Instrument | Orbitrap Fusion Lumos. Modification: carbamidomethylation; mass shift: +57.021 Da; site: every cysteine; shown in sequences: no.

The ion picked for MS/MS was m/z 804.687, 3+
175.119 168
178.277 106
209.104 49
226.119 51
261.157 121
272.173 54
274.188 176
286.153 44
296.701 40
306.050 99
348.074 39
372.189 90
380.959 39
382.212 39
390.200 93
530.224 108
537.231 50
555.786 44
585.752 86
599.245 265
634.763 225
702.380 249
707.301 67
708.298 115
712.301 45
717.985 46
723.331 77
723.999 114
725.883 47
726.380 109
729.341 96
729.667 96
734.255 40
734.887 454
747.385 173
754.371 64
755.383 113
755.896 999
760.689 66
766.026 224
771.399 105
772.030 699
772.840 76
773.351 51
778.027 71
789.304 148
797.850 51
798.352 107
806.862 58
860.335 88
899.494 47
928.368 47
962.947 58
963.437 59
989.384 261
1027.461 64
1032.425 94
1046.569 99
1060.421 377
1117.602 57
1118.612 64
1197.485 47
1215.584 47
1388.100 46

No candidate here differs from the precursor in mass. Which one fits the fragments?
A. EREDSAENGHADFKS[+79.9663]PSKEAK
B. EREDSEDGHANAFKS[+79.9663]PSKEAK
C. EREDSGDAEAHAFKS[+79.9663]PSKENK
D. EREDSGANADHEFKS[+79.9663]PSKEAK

C, which is EREDSGDAEAHAFKS[+79.9663]PSKENK.

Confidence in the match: 99%
Peak annotations:
prec-H3PO4+++: 772.030
b10: 1060.421
b11++: 599.245
b9: 989.384
y6: 702.380
b12++: 634.763
b7: 789.304
y2: 261.157
b13++: 708.298
b4: 530.224
y7-H3PO4: 771.399
y9-H3PO4: 1046.569
a10: 1032.425
y3: 390.200
y3-H2O: 372.189
b8: 860.335
y10-H3PO4 isotope: 1118.612
b19-H3PO4++: 1027.461
b18-H3PO4++ isotope: 963.437
b18-H3PO4++: 962.947
b15-H3PO4++: 806.862
y10-H3PO4: 1117.602
int(AH): 209.104
y8-H3PO4: 899.494
y10: 1215.584
b11: 1197.485
b2: 286.153